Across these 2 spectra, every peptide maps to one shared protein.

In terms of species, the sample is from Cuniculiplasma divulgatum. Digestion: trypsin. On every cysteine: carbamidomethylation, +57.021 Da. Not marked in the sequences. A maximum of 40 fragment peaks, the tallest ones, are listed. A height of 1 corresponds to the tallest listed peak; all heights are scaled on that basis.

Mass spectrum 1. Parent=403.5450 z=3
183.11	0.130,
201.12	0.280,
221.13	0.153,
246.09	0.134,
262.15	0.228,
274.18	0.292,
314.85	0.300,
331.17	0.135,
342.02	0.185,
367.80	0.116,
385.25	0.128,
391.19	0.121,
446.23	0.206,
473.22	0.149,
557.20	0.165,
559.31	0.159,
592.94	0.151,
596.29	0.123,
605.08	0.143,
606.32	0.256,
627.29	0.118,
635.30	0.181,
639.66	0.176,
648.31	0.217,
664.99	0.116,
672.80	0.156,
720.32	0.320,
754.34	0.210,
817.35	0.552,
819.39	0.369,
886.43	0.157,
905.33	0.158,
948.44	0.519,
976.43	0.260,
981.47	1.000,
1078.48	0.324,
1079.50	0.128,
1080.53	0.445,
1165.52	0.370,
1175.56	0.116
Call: KVNLDTFESR
How sure: fairly high
What each peak is: y2+ at 262.15, y3+ at 391.19, y6+ at 754.34, y8+ at 981.47, y9+ at 1080.53

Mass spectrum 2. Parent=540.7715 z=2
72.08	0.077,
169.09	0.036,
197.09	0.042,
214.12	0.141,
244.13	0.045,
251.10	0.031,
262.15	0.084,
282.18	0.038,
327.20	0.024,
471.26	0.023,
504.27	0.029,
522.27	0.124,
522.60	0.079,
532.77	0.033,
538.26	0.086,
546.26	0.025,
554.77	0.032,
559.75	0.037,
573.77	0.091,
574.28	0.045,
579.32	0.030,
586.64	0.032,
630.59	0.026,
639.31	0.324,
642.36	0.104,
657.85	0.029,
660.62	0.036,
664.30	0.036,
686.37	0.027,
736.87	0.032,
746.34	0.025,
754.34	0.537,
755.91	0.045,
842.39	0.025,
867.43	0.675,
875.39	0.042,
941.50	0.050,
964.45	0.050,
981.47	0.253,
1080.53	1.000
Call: VNLDTFESR
How sure: high
What each peak is: y2+ at 262.15, y4+ at 538.26, y5+ at 639.31, y6+ at 754.34, y7+ at 867.43, y8+ at 981.47, b2+ at 214.12, b3+ at 327.20, y8-NH3+ at 964.45, b2-NH3+ at 197.09, prec+ at 1080.53

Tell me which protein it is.
Small ribosomal subunit protein uS8 (rps8, A0A1N5VXR1).

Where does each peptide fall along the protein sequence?
KVNLDTFESR (82-91), VNLDTFESR (83-91).

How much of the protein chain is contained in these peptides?
Residue count: 10 covered of 129 total (8%).